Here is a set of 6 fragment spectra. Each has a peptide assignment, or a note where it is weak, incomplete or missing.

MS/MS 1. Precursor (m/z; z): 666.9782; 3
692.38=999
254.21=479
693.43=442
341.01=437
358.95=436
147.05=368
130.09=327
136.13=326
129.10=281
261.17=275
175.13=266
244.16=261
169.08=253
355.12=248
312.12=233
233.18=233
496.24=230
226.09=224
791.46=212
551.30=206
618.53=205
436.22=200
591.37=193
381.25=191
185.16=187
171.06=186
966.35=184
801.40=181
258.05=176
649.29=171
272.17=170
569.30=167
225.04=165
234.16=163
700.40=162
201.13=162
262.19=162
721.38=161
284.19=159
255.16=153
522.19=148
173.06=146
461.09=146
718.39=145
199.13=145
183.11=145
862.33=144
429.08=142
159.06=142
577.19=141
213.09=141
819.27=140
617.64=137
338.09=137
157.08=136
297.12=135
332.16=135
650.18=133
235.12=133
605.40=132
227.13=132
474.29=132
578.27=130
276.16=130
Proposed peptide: RPS[Phospho]LDSTENQVPVDSFK 65% or RPSLDS[Phospho]TENQVPVDSFK 25% or RPSLDST[Phospho]ENQVPVDSFK 10%
The fragments leave the site open.
Explained peaks (top candidate):
692.38=999 <y6+>
254.21=479 <b2+>
693.43=442 <y6+ isotope>
341.01=437 <?>
358.95=436 <?>
147.05=368 <y1+>
130.09=327 <y1-NH3+>
136.13=326 <?>
129.10=281 <a1+ or y1-H2O+>
261.17=275 <?>
175.13=266 <?>
244.16=261 <?>
169.08=253 <?>
355.12=248 <?>
312.12=233 <?>
233.18=233 <?>
496.24=230 <y4+>
226.09=224 <?>
791.46=212 <y7+>
551.30=206 <b5-H3PO4+>
618.53=205 <?>
436.22=200 <?>
591.37=193 <?>
381.25=191 <y3+>
185.16=187 <?>
171.06=186 <?>
966.35=184 <b8+>
801.40=181 <?>
258.05=176 <?>
649.29=171 <b5+>
272.17=170 <?>
569.30=167 <?>
225.04=165 <?>
234.16=163 <?>
700.40=162 <?>
201.13=162 <?>
262.19=162 <?>
721.38=161 <?>
284.19=159 <?>
255.16=153 <?>
522.19=148 <?>
173.06=146 <?>
461.09=146 <?>
718.39=145 <?>
199.13=145 <?>
183.11=145 <?>
862.33=144 <?>
429.08=142 <?>
159.06=142 <?>
577.19=141 <?>
213.09=141 <?>
819.27=140 <?>
617.64=137 <?>
338.09=137 <?>
157.08=136 <?>
297.12=135 <?>
332.16=135 <?>
650.18=133 <?>
235.12=133 <?>
605.40=132 <?>
227.13=132 <?>
474.29=132 <?>
578.27=130 <?>
276.16=130 <y2-H2O+ or b5-H3PO4++>

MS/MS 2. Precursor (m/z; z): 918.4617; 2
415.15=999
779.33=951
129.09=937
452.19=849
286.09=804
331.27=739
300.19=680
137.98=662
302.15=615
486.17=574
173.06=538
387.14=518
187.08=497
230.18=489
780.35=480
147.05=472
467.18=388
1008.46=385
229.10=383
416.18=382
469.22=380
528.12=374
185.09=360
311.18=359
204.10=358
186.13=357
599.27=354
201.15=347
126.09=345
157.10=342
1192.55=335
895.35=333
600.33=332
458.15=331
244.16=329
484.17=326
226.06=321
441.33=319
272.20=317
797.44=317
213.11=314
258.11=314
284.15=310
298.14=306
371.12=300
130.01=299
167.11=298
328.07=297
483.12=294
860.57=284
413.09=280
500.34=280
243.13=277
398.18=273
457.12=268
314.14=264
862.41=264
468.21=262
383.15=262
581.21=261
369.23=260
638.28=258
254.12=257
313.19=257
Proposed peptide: LDGELAITKPNVSS[Phospho]PSK 90% or LDGELAITKPNVS[Phospho]SPSK 5%
The fragments leave the site open.
Explained peaks (top candidate):
415.15=999 <b4+>
779.33=951 <?>
129.09=937 <y1-H2O+>
452.19=849 <?>
286.09=804 <b3+>
331.27=739 <y3+>
300.19=680 <?>
137.98=662 <?>
302.15=615 <?>
486.17=574 <?>
173.06=538 <?>
387.14=518 <?>
187.08=497 <?>
230.18=489 <?>
780.35=480 <?>
147.05=472 <y1+>
467.18=388 <?>
1008.46=385 <?>
229.10=383 <b2+>
416.18=382 <b4+ isotope>
469.22=380 <?>
528.12=374 <b5+>
185.09=360 <?>
311.18=359 <?>
204.10=358 <?>
186.13=357 <?>
599.27=354 <b6+>
201.15=347 <a2+>
126.09=345 <?>
157.10=342 <?>
1192.55=335 <?>
895.35=333 <y8+>
600.33=332 <?>
458.15=331 <?>
244.16=329 <?>
484.17=326 <?>
226.06=321 <?>
441.33=319 <?>
272.20=317 <?>
797.44=317 <y8-H3PO4+>
213.11=314 <?>
258.11=314 <a3+>
284.15=310 <?>
298.14=306 <?>
371.12=300 <?>
130.01=299 <?>
167.11=298 <?>
328.07=297 <?>
483.12=294 <?>
860.57=284 <?>
413.09=280 <?>
500.34=280 <a5+>
243.13=277 <?>
398.18=273 <?>
457.12=268 <?>
314.14=264 <y3-NH3+>
862.41=264 <y16++>
468.21=262 <?>
383.15=262 <?>
581.21=261 <b6-H2O+>
369.23=260 <?>
638.28=258 <?>
254.12=257 <?>
313.19=257 <y3-H2O+>

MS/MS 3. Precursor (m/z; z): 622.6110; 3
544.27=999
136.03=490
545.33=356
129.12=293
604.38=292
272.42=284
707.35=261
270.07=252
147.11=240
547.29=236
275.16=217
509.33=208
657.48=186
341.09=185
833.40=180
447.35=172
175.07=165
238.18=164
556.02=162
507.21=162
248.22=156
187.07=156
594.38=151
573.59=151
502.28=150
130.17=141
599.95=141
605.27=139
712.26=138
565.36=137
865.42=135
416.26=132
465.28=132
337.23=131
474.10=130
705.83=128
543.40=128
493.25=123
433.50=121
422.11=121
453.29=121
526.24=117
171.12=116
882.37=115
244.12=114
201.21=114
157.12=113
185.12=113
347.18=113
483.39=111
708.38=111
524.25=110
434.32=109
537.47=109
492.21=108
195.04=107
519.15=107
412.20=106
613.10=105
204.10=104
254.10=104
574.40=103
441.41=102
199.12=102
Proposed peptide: KT[Phospho]SLSDSTTSAYPGDAGK 55% or KTS[Phospho]LSDSTTSAYPGDAGK 30% or KTSLS[Phospho]DSTTSAYPGDAGK 5%
The fragments leave the site open.
Explained peaks (top candidate):
544.27=999 <y6+>
136.03=490 <imm Y>
545.33=356 <y6+ isotope>
129.12=293 <y1-H2O+>
604.38=292 <?>
272.42=284 <?>
707.35=261 <y7+>
270.07=252 <?>
147.11=240 <y1+>
547.29=236 <?>
275.16=217 <y3+>
509.33=208 <?>
657.48=186 <?>
341.09=185 <?>
833.40=180 <?>
447.35=172 <y5+>
175.07=165 <?>
238.18=164 <?>
556.02=162 <?>
507.21=162 <?>
248.22=156 <?>
187.07=156 <y2-NH3+>
594.38=151 <?>
573.59=151 <?>
502.28=150 <?>
130.17=141 <?>
599.95=141 <?>
605.27=139 <?>
712.26=138 <b6+>
565.36=137 <?>
865.42=135 <y9+>
416.26=132 <?>
465.28=132 <?>
337.23=131 <?>
474.10=130 <?>
705.83=128 <?>
543.40=128 <?>
493.25=123 <b4-NH3+>
433.50=121 <y9++>
422.11=121 <?>
453.29=121 <?>
526.24=117 <y6-H2O+>
171.12=116 <?>
882.37=115 <b8-H2O+>
244.12=114 <?>
201.21=114 <?>
157.12=113 <?>
185.12=113 <?>
347.18=113 <?>
483.39=111 <?>
708.38=111 <y7+ isotope>
524.25=110 <?>
434.32=109 <?>
537.47=109 <?>
492.21=108 <b4-H2O+ or b9-H2O++>
195.04=107 <?>
519.15=107 <?>
412.20=106 <?>
613.10=105 <?>
204.10=104 <y2+>
254.10=104 <?>
574.40=103 <?>
441.41=102 <?>
199.12=102 <b3++>

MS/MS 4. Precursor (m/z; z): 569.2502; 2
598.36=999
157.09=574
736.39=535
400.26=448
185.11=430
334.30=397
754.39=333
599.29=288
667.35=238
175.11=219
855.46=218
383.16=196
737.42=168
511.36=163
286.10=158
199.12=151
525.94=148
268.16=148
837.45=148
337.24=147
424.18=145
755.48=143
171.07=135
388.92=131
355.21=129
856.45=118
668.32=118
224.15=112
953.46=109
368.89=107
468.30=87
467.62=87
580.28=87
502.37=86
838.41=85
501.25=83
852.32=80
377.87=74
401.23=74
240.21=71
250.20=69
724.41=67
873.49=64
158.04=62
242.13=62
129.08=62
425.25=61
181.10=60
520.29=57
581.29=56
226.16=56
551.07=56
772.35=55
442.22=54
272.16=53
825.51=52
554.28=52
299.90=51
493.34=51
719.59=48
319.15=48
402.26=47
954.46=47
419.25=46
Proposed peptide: SPTSS[Phospho]PTPQR 85% or SPTS[Phospho]SPTPQR 10%
The fragments leave the site open.
Explained peaks (top candidate):
598.36=999 <y5+>
157.09=574 <a2+>
736.39=535 <?>
400.26=448 <y3+>
185.11=430 <b2+>
334.30=397 <y6-H3PO4++>
754.39=333 <y7-H3PO4+>
599.29=288 <y5+ isotope>
667.35=238 <y6-H3PO4+>
175.11=219 <y1+>
855.46=218 <y8-H3PO4+>
383.16=196 <y6++ or y3-NH3+>
737.42=168 <?>
511.36=163 <?>
286.10=158 <b3+>
199.12=151 <?>
525.94=148 <y9++>
268.16=148 <b3-H2O+>
837.45=148 <?>
337.24=147 <?>
424.18=145 <?>
755.48=143 <y7-H3PO4+ isotope>
171.07=135 <?>
388.92=131 <?>
355.21=129 <b4-H2O+>
856.45=118 <y8-H3PO4+ isotope>
668.32=118 <y6-H3PO4+ isotope>
224.15=112 <?>
953.46=109 <y8+>
368.89=107 <?>
468.30=87 <?>
467.62=87 <?>
580.28=87 <?>
502.37=86 <?>
838.41=85 <?>
501.25=83 <y4+>
852.32=80 <y7+>
377.87=74 <y7-H3PO4++>
401.23=74 <y3+ isotope>
240.21=71 <?>
250.20=69 <?>
724.41=67 <?>
873.49=64 <?>
158.04=62 <?>
242.13=62 <?>
129.08=62 <?>
425.25=61 <?>
181.10=60 <?>
520.29=57 <?>
581.29=56 <?>
226.16=56 <?>
551.07=56 <?>
772.35=55 <?>
442.22=54 <b5-H3PO4+>
272.16=53 <?>
825.51=52 <?>
554.28=52 <?>
299.90=51 <y5++>
493.34=51 <?>
719.59=48 <?>
319.15=48 <?>
402.26=47 <?>
954.46=47 <y8+ isotope>
419.25=46 <?>

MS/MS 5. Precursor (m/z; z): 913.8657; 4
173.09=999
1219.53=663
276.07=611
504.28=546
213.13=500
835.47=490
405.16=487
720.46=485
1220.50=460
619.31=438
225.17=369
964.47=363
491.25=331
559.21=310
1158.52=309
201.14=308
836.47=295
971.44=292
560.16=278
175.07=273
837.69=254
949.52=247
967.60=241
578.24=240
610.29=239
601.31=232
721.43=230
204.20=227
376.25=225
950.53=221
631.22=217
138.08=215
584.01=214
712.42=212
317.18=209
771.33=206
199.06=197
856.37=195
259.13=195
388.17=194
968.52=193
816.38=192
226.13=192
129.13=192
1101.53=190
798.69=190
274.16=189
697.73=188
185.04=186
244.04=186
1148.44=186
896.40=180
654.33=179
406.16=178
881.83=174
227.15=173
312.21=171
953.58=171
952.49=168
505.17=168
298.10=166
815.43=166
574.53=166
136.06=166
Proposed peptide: no reliable match

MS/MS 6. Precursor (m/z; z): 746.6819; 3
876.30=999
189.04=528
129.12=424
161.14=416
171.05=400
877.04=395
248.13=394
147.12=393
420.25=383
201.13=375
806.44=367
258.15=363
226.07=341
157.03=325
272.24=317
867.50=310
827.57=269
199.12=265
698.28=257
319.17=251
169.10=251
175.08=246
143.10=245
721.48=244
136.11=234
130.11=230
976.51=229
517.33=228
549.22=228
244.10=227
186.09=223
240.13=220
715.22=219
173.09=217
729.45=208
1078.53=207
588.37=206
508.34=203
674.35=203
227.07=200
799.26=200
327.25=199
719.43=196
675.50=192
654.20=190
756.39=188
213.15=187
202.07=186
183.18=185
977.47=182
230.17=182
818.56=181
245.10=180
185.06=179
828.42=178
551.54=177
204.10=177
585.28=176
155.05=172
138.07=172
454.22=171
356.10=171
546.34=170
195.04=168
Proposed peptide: TSSNPGALSHET[Phospho]GLSGLETATK 50% or TSSNPGALS[Phospho]HETGLSGLETATK 50%
The fragments leave the site open.
Explained peaks (top candidate):
876.30=999 <y17++>
189.04=528 <b2+>
129.12=424 <y1-H2O+>
161.14=416 <a2+>
171.05=400 <b2-H2O+>
877.04=395 <?>
248.13=394 <y2+>
147.12=393 <y1+>
420.25=383 <y4+>
201.13=375 <?>
806.44=367 <y8+>
258.15=363 <?>
226.07=341 <?>
157.03=325 <?>
272.24=317 <?>
867.50=310 <?>
827.57=269 <y17-H3PO4++>
199.12=265 <?>
698.28=257 <?>
319.17=251 <y3+>
169.10=251 <?>
175.08=246 <?>
143.10=245 <?>
721.48=244 <?>
136.11=234 <?>
130.11=230 <?>
976.51=229 <y10+>
517.33=228 <?>
549.22=228 <y5+>
244.10=227 <?>
186.09=223 <?>
240.13=220 <?>
715.22=219 <?>
173.09=217 <?>
729.45=208 <?>
1078.53=207 <?>
588.37=206 <?>
508.34=203 <?>
674.35=203 <?>
227.07=200 <?>
799.26=200 <?>
327.25=199 <?>
719.43=196 <y7+>
675.50=192 <?>
654.20=190 <?>
756.39=188 <?>
213.15=187 <?>
202.07=186 <?>
183.18=185 <?>
977.47=182 <y10+ isotope>
230.17=182 <y2-H2O+>
818.56=181 <?>
245.10=180 <?>
185.06=179 <?>
828.42=178 <?>
551.54=177 <?>
204.10=177 <?>
585.28=176 <?>
155.05=172 <?>
138.07=172 <?>
454.22=171 <?>
356.10=171 <?>
546.34=170 <?>
195.04=168 <?>

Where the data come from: The sample comes from Mus musculus. Instrument used: Orbitrap Fusion Lumos. Fragment tolerance: 0.5 m/z.